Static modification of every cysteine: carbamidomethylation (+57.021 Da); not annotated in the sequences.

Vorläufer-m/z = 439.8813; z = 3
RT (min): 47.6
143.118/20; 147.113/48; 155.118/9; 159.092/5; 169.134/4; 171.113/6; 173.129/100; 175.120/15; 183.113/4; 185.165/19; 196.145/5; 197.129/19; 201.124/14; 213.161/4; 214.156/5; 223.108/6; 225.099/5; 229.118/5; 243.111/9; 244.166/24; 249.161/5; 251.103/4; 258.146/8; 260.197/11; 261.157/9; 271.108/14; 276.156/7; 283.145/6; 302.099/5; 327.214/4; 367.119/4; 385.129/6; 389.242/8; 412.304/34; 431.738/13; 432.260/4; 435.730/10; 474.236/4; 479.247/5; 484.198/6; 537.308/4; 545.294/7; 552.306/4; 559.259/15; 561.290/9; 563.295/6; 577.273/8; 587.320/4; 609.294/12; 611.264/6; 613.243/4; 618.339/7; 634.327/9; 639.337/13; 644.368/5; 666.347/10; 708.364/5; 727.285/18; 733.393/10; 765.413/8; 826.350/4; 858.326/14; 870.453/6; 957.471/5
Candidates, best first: {"TVCSHVENMIK": "high"}
PTMs: only the fixed ones
Precursor mass error: +0.3 ppm
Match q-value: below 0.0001
Organism: Bombyx mori
Precursor neutral mass: 1316.622 Da
Peak assignments: 147.113 = y1, 173.129 = a2, 183.113 = b2-18, 201.124 = b2, 260.197 = y2, 367.119 = CSH-18 internal, 385.129 = CSH internal, 435.730 = y7(2+), 479.247 = y8(2+), 484.198 = VCSH internal, 559.259 = y9(2+), 634.327 = y5, 733.393 = y6, 870.453 = y7
Likely also present: HGGTPLHWAVSR/3 at m/z 439.90, with 175.120 = y1, 432.260 = y4, 563.295 = b6, 618.339 = y5, 957.471 = b9

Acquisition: The sample comes from Bombyx mori. Sample details: material: whole animal; time: pupa, day 3 post-pupation; stage: pupa. Protease for the digest: trypsin. The peptide ions were fragmented by HCD; the mass spectrometer was Orbitrap Exploris 480.